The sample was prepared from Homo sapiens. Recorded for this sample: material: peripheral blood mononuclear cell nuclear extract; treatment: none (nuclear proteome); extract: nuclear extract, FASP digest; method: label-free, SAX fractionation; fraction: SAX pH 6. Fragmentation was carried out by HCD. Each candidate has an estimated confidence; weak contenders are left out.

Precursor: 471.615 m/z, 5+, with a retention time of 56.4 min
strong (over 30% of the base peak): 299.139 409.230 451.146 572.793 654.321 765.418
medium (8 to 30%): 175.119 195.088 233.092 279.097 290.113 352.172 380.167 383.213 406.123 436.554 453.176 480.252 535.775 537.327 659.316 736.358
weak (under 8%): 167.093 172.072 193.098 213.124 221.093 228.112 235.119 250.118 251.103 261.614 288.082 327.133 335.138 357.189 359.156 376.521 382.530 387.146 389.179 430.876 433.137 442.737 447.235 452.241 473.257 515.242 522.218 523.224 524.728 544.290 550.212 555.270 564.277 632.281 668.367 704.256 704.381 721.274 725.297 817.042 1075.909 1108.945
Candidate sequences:
#1 YDGDVGNYYYGQGHPMKPHR	99%
PTMs: none
Explained intensity: 74%
Protein: Histone deacetylase 1 (HDAC1, Q13547)
Protein positions: 15-34
Measured neutral mass: 2353.039 Da
Stretches of unproven order: Y1-D2, G3-D4, G6-N7, G13-H14, P18-H19
Peak annotations: 175.119 y1 +R | 409.230 y3 +PH | 537.327 y4 +K | 668.367 y5 +M | 765.418 y6 +P | 383.213 y6²⁺ | 480.252 y8²⁺ +GH | 544.290 y9²⁺ +Q | 572.793 y10²⁺ +G | 654.321 y11²⁺ +Y | 436.554 y11³⁺ | 279.097 b2 +YD | 451.146 b4 +GD | 550.212 b5 +V | 721.274 b7 +GN | 535.775 y9-NH3²⁺ | 564.277 y10-NH3²⁺ | 433.137 b4-H2O | 704.256 b7-NH3 | 251.103 a2 | 522.218 a5 | 167.093 int. GH-CO | 172.072 int. GN | 193.098 int. YG-CO | 195.088 int. GH | 221.093 int. YG | 235.119 int. HP | 288.082 int. DGD | 299.139 int. YY-CO | 327.133 int. YY | 335.138 int. GNY | 380.167 int. GQGH